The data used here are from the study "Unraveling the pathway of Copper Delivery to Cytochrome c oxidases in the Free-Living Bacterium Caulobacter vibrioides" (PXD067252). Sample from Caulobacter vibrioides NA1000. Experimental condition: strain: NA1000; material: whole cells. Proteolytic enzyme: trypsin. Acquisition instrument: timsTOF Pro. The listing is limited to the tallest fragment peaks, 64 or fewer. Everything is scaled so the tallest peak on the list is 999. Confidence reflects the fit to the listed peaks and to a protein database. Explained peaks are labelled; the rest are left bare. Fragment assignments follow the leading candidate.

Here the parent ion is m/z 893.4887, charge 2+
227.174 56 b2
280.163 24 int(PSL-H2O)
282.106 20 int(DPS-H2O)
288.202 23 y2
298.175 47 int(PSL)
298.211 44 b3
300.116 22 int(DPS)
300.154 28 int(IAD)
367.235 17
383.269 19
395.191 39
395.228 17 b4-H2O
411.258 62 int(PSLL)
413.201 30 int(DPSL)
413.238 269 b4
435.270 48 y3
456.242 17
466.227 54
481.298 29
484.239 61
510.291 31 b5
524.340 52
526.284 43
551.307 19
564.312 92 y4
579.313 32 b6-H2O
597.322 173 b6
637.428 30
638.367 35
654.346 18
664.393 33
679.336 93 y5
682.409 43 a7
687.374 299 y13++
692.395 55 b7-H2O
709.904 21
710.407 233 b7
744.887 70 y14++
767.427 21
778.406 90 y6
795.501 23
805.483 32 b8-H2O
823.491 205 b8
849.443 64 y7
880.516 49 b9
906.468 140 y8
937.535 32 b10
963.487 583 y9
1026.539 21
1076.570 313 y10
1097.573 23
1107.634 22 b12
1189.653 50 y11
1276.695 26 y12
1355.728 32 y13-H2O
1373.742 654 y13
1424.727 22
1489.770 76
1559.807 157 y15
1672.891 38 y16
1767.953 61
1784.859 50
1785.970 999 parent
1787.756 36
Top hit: LIADPSLLGGAVDEFIR, probability 99%
Modifications: none; Molecular formula: C81H132N20O25; Monoisotopic mass: 1784.9672 Da; Precursor error: -2.5 ppm; Intensity explained: 87%; Bonds covered: 15 of 16; Source protein: Cytochrome P450 CypX (CCNA_00995, A0A0H3C733); Order taken from the database: I16-R17